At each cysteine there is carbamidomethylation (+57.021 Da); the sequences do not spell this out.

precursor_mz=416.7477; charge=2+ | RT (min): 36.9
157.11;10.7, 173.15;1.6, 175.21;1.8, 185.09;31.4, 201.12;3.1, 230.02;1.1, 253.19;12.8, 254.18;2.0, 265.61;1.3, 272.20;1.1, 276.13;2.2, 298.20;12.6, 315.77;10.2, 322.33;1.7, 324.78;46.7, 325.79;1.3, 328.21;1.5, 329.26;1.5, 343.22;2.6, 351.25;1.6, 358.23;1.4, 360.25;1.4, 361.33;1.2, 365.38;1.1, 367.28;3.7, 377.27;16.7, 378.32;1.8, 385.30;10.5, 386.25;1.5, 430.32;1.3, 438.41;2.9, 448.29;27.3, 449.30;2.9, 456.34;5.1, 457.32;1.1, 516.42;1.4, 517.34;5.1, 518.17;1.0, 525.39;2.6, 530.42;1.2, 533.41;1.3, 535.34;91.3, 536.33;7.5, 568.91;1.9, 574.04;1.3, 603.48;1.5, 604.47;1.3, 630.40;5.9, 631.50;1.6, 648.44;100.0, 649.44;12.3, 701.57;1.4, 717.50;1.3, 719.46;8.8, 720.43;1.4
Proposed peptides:
- LAISATTR (prob. 99%)
Mods: none
Chemical formula: C35H65N11O12
Theoretical neutral mass: 831.4814 Da
Precursor error: -0.7 ppm
Bond coverage: 6 of 7
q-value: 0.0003
Protein: Guanylate kinase (gmk, Q601H3)
Location: 36-43
Taxon: Mesomycoplasma hyopneumoniae
Stretches of unproven order: T7-R8
Ions assigned: y2 (276.13), y3 (377.27), y4 (448.29), y5 (535.34), y6 (648.44), y6(2+) (324.78), y7 (719.46), b2 (185.09), b3 (298.20), b4 (385.30), b5 (456.34), y5-H2O (517.34), y6-H2O(2+) (315.77), b4-H2O (367.28), b5-H2O (438.41), y1-H2O or a2 (157.11), y3 iso1 (378.32), b4 iso1 (386.25), y4 iso1 (449.30), b5 iso1 (457.32), y5-H2O iso1 (518.17), y5 iso1 (536.33), y6 iso1 (649.44), y7 iso1 (720.43)

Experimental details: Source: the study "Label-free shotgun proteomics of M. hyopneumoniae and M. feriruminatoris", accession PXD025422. Species in the dataset: Mesomycoplasma hyopneumoniae 232 and Mycoplasma feriruminatoris. Experimental condition: strain: 232; material: cells; medium: Hayflick medium without glucose with 0.5% sodium pyruvate; time: 48 h growth. Digestion protease: trypsin. These are CID spectra acquired on LTQ Orbitrap Velos. Low-resolution MS/MS; allow 0.5 m/z on fragment masses.